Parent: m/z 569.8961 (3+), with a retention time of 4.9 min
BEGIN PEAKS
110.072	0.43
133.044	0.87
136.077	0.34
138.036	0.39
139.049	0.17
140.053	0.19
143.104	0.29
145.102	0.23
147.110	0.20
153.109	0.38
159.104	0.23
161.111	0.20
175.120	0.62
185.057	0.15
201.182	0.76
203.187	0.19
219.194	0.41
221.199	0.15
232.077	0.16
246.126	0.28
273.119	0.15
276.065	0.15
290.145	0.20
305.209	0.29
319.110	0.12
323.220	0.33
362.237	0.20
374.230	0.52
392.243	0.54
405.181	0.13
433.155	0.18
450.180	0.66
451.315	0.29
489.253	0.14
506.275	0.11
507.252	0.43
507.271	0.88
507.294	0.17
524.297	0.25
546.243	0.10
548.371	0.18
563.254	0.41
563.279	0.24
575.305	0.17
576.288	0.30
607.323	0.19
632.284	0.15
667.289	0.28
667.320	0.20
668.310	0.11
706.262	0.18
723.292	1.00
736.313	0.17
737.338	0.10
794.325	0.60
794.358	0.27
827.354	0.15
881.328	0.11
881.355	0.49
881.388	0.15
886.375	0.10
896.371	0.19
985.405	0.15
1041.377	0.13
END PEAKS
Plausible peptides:
1. [+304.2054]-SDC[+57.0215]C[+57.0215]SAC[+57.0215]IC[+57.0215]DR (0.99)
PTMs: an iTRAQ 8-plex tag on the N-terminus, carbamidomethylation on C3, carbamidomethylation on C4, carbamidomethylation on C7 and carbamidomethylation on C9
Mass error: -7.2 ppm
Bond coverage: 10 of 10
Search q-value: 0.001
Termini: one end was not made by the enzyme
Stretches of unproven order: none
Marked peaks: Imm-C(cam) = 133.044, y1 = 175.120, y2-NH3 = 273.119, y2 = 290.145, b1 = 392.243, y3-NH3 = 433.155, y3 = 450.180, b2-H2O = 489.253, b2 = 507.271, y4-NH3 = 546.243, y4 = 563.254, y5-NH3 = 706.262, y5 = 723.292, y6 = 794.325, y7 = 881.355, b5-H2O = 896.371, b6 = 985.405, y8 = 1041.377

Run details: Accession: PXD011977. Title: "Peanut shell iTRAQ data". Organism of origin: Arachis hypogaea. Conditions of this sample: run type: fraction series; material: shell; extract: high-pH reversed-phase peptide fraction; itraq channels: mixed treatment conditions. Enzymatic digestion was performed using trypsin. The instrument was TripleTOF 5600.